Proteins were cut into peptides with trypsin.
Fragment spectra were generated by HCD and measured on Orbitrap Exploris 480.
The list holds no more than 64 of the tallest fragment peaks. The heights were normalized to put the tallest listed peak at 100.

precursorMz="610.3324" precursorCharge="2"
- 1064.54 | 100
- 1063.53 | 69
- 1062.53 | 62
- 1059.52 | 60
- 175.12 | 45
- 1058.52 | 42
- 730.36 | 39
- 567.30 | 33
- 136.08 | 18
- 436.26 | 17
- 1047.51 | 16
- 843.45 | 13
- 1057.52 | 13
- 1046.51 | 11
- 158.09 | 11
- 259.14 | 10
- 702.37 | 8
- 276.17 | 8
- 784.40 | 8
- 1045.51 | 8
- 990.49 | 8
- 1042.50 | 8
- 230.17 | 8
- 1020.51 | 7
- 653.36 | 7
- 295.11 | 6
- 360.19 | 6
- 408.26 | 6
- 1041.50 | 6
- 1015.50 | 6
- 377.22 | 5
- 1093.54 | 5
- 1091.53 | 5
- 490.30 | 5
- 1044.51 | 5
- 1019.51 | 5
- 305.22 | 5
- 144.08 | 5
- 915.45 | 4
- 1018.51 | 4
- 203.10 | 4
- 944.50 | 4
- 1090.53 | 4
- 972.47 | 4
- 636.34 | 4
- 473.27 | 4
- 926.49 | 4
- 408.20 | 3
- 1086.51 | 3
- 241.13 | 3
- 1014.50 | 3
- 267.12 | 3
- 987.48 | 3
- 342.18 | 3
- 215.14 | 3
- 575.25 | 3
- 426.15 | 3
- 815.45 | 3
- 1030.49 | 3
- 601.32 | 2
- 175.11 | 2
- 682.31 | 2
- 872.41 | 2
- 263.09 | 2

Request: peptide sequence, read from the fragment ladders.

The uncharged mass of the precursor at m/z 610.3324 (2+) is 1218.650 Da.

The y series is read from the C-terminus and starts from water plus a proton (19.018):
y1 175.12: +156.10 = R
y2 276.17: +101.05 = T
y3 377.22: +101.05 = T
y4 490.30: +113.08 = L/I
y5 653.36: +163.06 = Y
y6 784.40: +131.04 = M
From the last y ion to the whole peptide (MH+): 435.26 = M with the terminal +304.21

b ions, from the N-terminus, starting at a proton (1.007):
b1 436.26: +435.25 = M with the terminal +304.21
b2 567.30: +131.04 = M
b3 730.36: +163.06 = Y
b4 843.45: +113.09 = L/I
b5 944.50: +101.05 = T
From the last b ion to the whole peptide (MH+, less water): 257.15 = a gap that fits R + T (order open)

Spectrum assigned to [TMTpro]-MMYLTTR (calc. 1218.643 Da). Telling L from I takes more than these masses.

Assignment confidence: secure, 99%
Fragment matches: 175.12 = y1, 730.36 = b3, 567.30 = b2, 136.08 = immonium Y, 436.26 = b1, 843.45 = b4, 158.09 = y1-NH3, 259.14 = y2-NH3, 702.37 = a3, 276.17 = y2, 784.40 = y6, 653.36 = y5, 360.19 = y3-NH3, 408.26 = a1, 377.22 = y3, 490.30 = y4, 305.22 = tag ion, 944.50 = b5, 636.34 = y5-NH3, 473.27 = y4-NH3, 926.49 = b5-H2O, 408.20 = internal MYL, 815.45 = a4, 601.32 = parent-H2O++